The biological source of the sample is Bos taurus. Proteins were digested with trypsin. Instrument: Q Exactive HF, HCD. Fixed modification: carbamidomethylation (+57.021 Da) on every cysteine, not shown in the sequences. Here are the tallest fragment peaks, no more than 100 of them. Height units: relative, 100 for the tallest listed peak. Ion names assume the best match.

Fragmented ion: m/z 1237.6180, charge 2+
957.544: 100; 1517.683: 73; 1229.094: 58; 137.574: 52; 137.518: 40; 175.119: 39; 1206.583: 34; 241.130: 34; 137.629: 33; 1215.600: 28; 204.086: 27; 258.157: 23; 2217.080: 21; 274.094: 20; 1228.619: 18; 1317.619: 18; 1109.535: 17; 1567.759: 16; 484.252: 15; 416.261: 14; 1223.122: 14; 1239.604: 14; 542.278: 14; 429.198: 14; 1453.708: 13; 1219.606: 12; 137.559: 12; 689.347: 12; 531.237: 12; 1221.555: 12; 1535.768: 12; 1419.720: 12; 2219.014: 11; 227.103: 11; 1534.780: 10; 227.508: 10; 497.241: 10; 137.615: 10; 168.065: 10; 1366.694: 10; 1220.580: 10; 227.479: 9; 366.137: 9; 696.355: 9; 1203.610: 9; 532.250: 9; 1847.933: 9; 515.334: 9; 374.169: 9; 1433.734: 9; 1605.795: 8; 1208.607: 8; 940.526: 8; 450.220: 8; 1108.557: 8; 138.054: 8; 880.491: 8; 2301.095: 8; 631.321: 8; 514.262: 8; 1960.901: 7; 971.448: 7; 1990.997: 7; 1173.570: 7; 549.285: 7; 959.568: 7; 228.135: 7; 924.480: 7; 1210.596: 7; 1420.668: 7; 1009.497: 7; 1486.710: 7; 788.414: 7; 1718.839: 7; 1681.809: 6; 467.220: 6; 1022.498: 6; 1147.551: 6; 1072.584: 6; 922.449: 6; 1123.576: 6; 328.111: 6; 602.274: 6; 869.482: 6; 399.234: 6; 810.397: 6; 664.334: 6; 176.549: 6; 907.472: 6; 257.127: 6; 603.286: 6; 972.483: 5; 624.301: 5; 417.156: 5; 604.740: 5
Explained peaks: 175.119 -> y1 +R, 416.261 -> y4 +GAI, 515.334 -> y5 +V, 957.544 -> y9, 1072.584 -> y10 +D, 1203.610 -> y11 +M, 1366.694 -> y12 +Y, 1453.708 -> y13 +S, 1567.759 -> y14 +N, 922.449 -> y16 2+ +YL, 1990.997 -> y17 +F, 2217.080 -> y19 +PE, 258.157 -> b2 +TR, 484.252 -> b4 +PE, 631.321 -> b5 +F, 907.472 -> b7 +YL, 1108.557 -> b9 +NS, 1517.683 -> b12 +YMD, 399.234 -> y4-NH3, 940.526 -> y9-NH3, 241.130 -> b2-NH3, 467.220 -> b4-NH3, 971.448 -> b16-H2O 2+, 1228.619 -> precursor-H2O 2+, 1229.094 -> precursor-NH3 2+, 228.135 -> internal VGA, 374.169 -> internal PEF
Ranked matches:
1. TRPEFYLNSYMDQQSVVGAIR, secure, 99%
Modified residues: none; Chemical formula: C109H168N30O34S; Mass error: +6.2 ppm; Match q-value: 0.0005; Taxon: Bos taurus; Measured neutral mass: 2473.221 Da